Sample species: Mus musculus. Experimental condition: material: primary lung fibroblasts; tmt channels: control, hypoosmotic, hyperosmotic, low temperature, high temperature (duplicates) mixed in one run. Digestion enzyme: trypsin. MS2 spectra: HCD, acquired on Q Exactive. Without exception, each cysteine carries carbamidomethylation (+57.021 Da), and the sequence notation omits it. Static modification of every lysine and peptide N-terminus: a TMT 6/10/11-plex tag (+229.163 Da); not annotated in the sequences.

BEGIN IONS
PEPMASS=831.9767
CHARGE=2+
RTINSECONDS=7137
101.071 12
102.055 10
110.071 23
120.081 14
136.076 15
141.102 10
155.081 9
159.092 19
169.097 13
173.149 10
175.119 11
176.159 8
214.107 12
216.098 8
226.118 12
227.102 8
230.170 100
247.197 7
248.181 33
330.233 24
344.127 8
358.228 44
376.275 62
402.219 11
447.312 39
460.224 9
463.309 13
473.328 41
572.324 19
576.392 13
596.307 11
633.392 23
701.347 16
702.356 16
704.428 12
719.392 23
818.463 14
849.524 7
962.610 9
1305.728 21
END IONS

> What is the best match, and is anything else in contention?
QPMDLSSVISK (near certain, 99%)

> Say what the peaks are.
{"immonium Q": 101.071, "intact tag": 230.170, "a1+": 330.233, "int PMD": 344.127, "b1+": 358.228, "y1+": 376.275, "y2+": 463.309, "y3+": 576.392, "b4+": 701.347, "y6+": 849.524, "y7+": 962.610, "y10+": 1305.728}